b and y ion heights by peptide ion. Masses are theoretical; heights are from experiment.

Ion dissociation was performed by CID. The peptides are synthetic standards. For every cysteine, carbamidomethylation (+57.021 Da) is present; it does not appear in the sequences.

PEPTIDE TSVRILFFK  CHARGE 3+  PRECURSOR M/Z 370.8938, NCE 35
mz 147.113 intens 14 [y1]
mz 189.087 intens 148 [b2]
mz 221.128 intens 12 [y3²⁺]
mz 222.632 intens 16 [b4²⁺]
mz 277.670 intens 18 [y4²⁺]
mz 279.174 intens 28 [b5²⁺]
mz 288.155 intens 2 [b3]
mz 294.181 intens 20 [y2]
mz 334.213 intens 11 [y5²⁺]
mz 335.716 intens 49 [b6²⁺]
mz 409.250 intens 10 [b7²⁺]
mz 412.263 intens 62 [y6²⁺]
mz 441.250 intens 190 [y3]
mz 444.257 intens 17 [b4]
mz 461.797 intens 1000 [y7²⁺]
mz 482.784 intens 8 [b8²⁺]
mz 505.313 intens 613 [y8²⁺]
mz 554.334 intens 70 [y4]
mz 557.341 intens 41 [b5]
mz 667.418 intens 10 [y5]
mz 670.425 intens 6 [b6]
mz 817.493 intens 3 [b7]
mz 922.587 intens 1 [y7]

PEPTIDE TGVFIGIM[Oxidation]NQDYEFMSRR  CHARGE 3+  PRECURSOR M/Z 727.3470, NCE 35
mz 258.145 intens 30 [b3]
mz 275.150 intens 1 [y4²⁺]
mz 405.213 intens 49 [b4]
mz 413.205 intens 1 [y6²⁺]
mz 418.252 intens 2 [y3]
mz 494.737 intens 5 [y7²⁺]
mz 518.297 intens 117 [b5]
mz 549.293 intens 1 [y4]
mz 552.251 intens 4 [y8²⁺]
mz 575.319 intens 17 [b6]
mz 616.280 intens 5 [y9²⁺]
mz 673.301 intens 15 [y10²⁺]
mz 688.403 intens 46 [b7]
mz 696.361 intens 27 [y5]
mz 746.819 intens 155 [y11²⁺]
mz 803.361 intens 106 [y12²⁺]
mz 831.872 intens 1000 [y13²⁺]
mz 835.438 intens 9 [b8]
mz 888.414 intens 379 [y14²⁺]
mz 1003.461 intens 6 [b17²⁺]
mz 1039.993 intens 5 [y17²⁺]
mz 1077.540 intens 4 [b10]
mz 1192.567 intens 5 [b11]
mz 1662.736 intens 1 [y13]

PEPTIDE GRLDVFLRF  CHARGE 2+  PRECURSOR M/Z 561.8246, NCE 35
mz 166.086 intens 149 [y1]
mz 214.130 intens 96 [b2]
mz 322.187 intens 175 [y2]
mz 327.214 intens 24 [b3]
mz 401.235 intens 51 [b7²⁺]
mz 435.271 intens 91 [y3]
mz 442.241 intens 883 [b4]
mz 455.263 intens 13 [y7²⁺]
mz 479.285 intens 1000 [b8²⁺]
mz 533.314 intens 222 [y8²⁺]
mz 541.309 intens 132 [b5]
mz 582.340 intens 241 [y4]
mz 681.408 intens 850 [y5]
mz 688.378 intens 177 [b6]
mz 796.435 intens 128 [y6]
mz 801.462 intens 379 [b7]
mz 909.519 intens 237 [y7]
mz 957.563 intens 158 [b8]

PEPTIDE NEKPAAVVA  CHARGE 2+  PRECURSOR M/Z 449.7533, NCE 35
mz 189.123 intens 107 [y2]
mz 244.093 intens 20 [b2]
mz 288.192 intens 8 [y3]
mz 306.161 intens 1 [b6²⁺]
mz 328.211 intens 1 [y7²⁺]
mz 355.695 intens 88 [b7²⁺]
mz 359.229 intens 4 [y4]
mz 372.188 intens 17 [b3]
mz 392.732 intens 6 [y8²⁺]
mz 405.229 intens 1000 [b8²⁺]
mz 430.266 intens 1 [y5]
mz 527.319 intens 9 [y6]
mz 540.278 intens 3 [b5]
mz 611.315 intens 16 [b6]
mz 655.414 intens 37 [y7]
mz 710.383 intens 352 [b7]
mz 809.452 intens 9 [b8]

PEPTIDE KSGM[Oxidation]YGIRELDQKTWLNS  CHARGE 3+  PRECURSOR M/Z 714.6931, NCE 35
mz 216.134 intens 14 [b2]
mz 220.093 intens 28 [y2]
mz 273.156 intens 7 [b3]
mz 292.131 intens 3 [b5²⁺]
mz 333.177 intens 19 [y3]
mz 377.184 intens 4 [b7²⁺]
mz 420.191 intens 14 [b4]
mz 455.234 intens 34 [b8²⁺]
mz 496.246 intens 23 [y8²⁺]
mz 519.256 intens 72 [y4]
mz 519.755 intens 72 [b9²⁺]
mz 576.298 intens 118 [b10²⁺]
mz 583.254 intens 44 [b5]
mz 620.304 intens 125 [y5]
mz 633.811 intens 880 [b11²⁺]
mz 640.276 intens 81 [b6]
mz 697.840 intens 289 [b12²⁺]
mz 748.399 intens 39 [y6]
mz 751.902 intens 25 [y12²⁺]
mz 753.360 intens 68 [b7]
mz 761.888 intens 123 [b13²⁺]
mz 780.412 intens 131 [y13²⁺]
mz 812.412 intens 89 [b14²⁺]
mz 861.944 intens 76 [y14²⁺]
mz 876.457 intens 295 [y7]
mz 905.451 intens 212 [b15²⁺]
mz 909.461 intens 20 [b8]
mz 935.462 intens 58 [y15²⁺]
mz 961.993 intens 378 [b16²⁺]
mz 963.973 intens 232 [y16²⁺]
mz 991.484 intens 123 [y8]
mz 1007.489 intens 1000 [y17²⁺]
mz 1038.504 intens 13 [b9]
mz 1104.568 intens 20 [y9]
mz 1151.588 intens 9 [b10]
mz 1233.611 intens 10 [y10]
mz 1266.615 intens 65 [b11]
mz 1389.712 intens 3 [y11]
mz 1394.673 intens 25 [b12]
mz 1502.796 intens 1 [y12]
mz 1522.768 intens 1 [b13]

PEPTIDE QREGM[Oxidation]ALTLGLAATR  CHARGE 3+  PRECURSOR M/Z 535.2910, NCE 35
mz 175.119 intens 51 [y1]
mz 207.608 intens 1 [b3²⁺]
mz 266.166 intens 10 [y5²⁺]
mz 276.167 intens 223 [y2]
mz 285.167 intens 16 [b2]
mz 309.637 intens 2 [b5²⁺]
mz 345.155 intens 25 [b6²⁺]
mz 347.204 intens 467 [y3]
mz 351.219 intens 61 [y7²⁺]
mz 401.697 intens 268 [b7²⁺]
mz 401.743 intens 268 [y8²⁺]
mz 414.210 intens 25 [b3]
mz 418.241 intens 480 [y4]
mz 452.221 intens 294 [b8²⁺]
mz 458.285 intens 28 [y9²⁺]
mz 471.231 intens 63 [b4]
mz 493.803 intens 19 [y10²⁺]
mz 508.763 intens 871 [b9²⁺]
mz 531.325 intens 127 [y5]
mz 537.274 intens 2 [b10²⁺]
mz 567.321 intens 4 [y11²⁺]
mz 588.346 intens 1000 [y6]
mz 593.816 intens 632 [b11²⁺]
mz 618.266 intens 11 [b5]
mz 629.335 intens 887 [b12²⁺]
mz 660.353 intens 26 [y13²⁺]
mz 664.853 intens 279 [b13²⁺]
mz 689.304 intens 53 [b6]
mz 701.430 intens 184 [y7]
mz 715.377 intens 144 [b14²⁺]
mz 738.404 intens 15 [y14²⁺]
mz 802.388 intens 270 [b7]
mz 802.478 intens 270 [y8]
mz 903.435 intens 66 [b8]
mz 915.562 intens 5 [y9]
mz 986.599 intens 1 [y10]
mz 1016.519 intens 6 [b9]
mz 1073.541 intens 13 [b10]
mz 1133.635 intens 1 [y11]

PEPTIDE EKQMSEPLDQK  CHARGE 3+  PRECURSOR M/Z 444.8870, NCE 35
mz 129.576 intens 8 [b2²⁺]
mz 138.089 intens 2 [y2²⁺]
mz 147.113 intens 13 [y1]
mz 193.605 intens 1 [b3²⁺]
mz 252.145 intens 2 [y4²⁺]
mz 258.145 intens 24 [b2]
mz 259.126 intens 4 [b4²⁺]
mz 275.171 intens 65 [y2]
mz 300.671 intens 1000 [y5²⁺]
mz 302.642 intens 5 [b5²⁺]
mz 365.193 intens 27 [y6²⁺]
mz 367.163 intens 61 [b6²⁺]
mz 386.203 intens 2 [b3]
mz 390.198 intens 37 [y3]
mz 408.709 intens 25 [y7²⁺]
mz 415.689 intens 3 [b7²⁺]
mz 472.231 intens 15 [b8²⁺]
mz 503.282 intens 33 [y4]
mz 517.244 intens 7 [b4]
mz 529.745 intens 42 [b9²⁺]
mz 538.258 intens 11 [y9²⁺]
mz 600.335 intens 662 [y5]
mz 602.306 intens 27 [y10²⁺]
mz 604.276 intens 9 [b5]
mz 729.378 intens 24 [y6]
mz 733.319 intens 42 [b6]
mz 816.410 intens 13 [y7]

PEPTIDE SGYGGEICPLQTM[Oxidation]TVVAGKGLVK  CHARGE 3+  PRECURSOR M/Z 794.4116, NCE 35
mz 246.181 intens 9 [y2]
mz 301.205 intens 12 [y6²⁺]
mz 308.124 intens 20 [b3]
mz 359.265 intens 6 [y3]
mz 365.146 intens 26 [b4]
mz 386.258 intens 14 [y8²⁺]
mz 416.287 intens 13 [y4]
mz 422.167 intens 14 [b5]
mz 435.792 intens 13 [y9²⁺]
mz 486.316 intens 16 [y10²⁺]
mz 544.382 intens 13 [y5]
mz 551.210 intens 88 [b6]
mz 601.403 intens 37 [y6]
mz 610.358 intens 31 [y12²⁺]
mz 664.294 intens 123 [b7]
mz 672.440 intens 60 [y7]
mz 674.387 intens 36 [y13²⁺]
mz 771.509 intens 96 [y8]
mz 779.455 intens 414 [y15²⁺]
mz 824.324 intens 59 [b8]
mz 859.471 intens 1000 [y16²⁺]
mz 870.577 intens 31 [y9]
mz 916.013 intens 678 [y17²⁺]
mz 921.377 intens 10 [b9]
mz 971.625 intens 34 [y10]
mz 980.534 intens 179 [y18²⁺]
mz 983.474 intens 20 [b19²⁺]
mz 1009.045 intens 354 [y19²⁺]
mz 1011.985 intens 20 [b20²⁺]
mz 1034.461 intens 16 [b10]
mz 1037.555 intens 654 [y20²⁺]
mz 1068.527 intens 23 [b21²⁺]
mz 1118.061 intens 10 [b22²⁺]
mz 1118.660 intens 46 [y11]
mz 1119.087 intens 46 [y21²⁺]
mz 1147.598 intens 7 [y22²⁺]
mz 1162.520 intens 26 [b11]
mz 1219.708 intens 11 [y12]
mz 1263.567 intens 6 [b12]
mz 1410.603 intens 1 [b13]
mz 1460.850 intens 1 [y14]
mz 1511.651 intens 1 [b14]
mz 1557.903 intens 6 [y15]
mz 1709.787 intens 1 [b16]
mz 1717.934 intens 1 [y16]